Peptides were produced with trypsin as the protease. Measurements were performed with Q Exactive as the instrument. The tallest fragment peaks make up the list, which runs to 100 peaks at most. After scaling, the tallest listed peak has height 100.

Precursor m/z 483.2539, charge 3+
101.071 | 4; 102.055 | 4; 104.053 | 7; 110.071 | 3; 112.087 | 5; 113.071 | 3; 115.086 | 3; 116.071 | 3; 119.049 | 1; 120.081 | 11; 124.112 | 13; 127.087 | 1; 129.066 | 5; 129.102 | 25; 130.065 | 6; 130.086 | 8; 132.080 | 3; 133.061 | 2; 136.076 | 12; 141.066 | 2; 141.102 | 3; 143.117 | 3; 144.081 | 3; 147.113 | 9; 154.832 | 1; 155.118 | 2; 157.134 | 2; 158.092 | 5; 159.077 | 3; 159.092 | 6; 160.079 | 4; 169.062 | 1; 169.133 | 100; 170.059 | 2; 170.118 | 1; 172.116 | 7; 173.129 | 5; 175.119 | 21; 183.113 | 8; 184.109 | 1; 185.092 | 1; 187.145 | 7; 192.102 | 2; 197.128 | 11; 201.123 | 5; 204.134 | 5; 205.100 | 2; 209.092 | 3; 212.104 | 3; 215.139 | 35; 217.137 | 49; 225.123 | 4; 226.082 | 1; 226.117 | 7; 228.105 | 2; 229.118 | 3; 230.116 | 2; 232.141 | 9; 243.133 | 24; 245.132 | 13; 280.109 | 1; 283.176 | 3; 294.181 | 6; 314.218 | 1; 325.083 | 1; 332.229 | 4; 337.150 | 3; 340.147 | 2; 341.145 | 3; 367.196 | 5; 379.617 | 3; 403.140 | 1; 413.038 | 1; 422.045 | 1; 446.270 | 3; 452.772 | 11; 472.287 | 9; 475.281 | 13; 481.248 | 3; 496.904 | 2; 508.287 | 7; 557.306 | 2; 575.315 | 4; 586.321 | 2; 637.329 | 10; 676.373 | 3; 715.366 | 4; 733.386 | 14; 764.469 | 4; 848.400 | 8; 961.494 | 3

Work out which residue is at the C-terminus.
K = lysine.

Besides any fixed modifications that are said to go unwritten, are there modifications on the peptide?
None to report.

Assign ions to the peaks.
  147.113 y1 +K
  204.134 y2 +G
  332.229 y3 +K
  446.270 y4 +N
  575.315 y5 +E
  676.373 y6 +T
  733.386 y7 +G
  367.196 y7^2+
  848.400 y8 +D
  961.494 y9 +L
  481.248 y9^2+
  245.132 b2 +LM
  715.366 b6
  129.102 y1-H2O
  130.086 y1-NH3
  314.218 y3-H2O
  557.306 y5-H2O
  217.137 a2
  102.055 imm E
  104.053 imm M

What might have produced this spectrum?
LMIELDGTENKGK
Confidence: 0.99

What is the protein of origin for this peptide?
Enolase (eno, A0A0B6AWN1), residues 93 to 105.

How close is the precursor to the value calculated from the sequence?
We calculate m/z 483.2536, so the error is +0.7 ppm.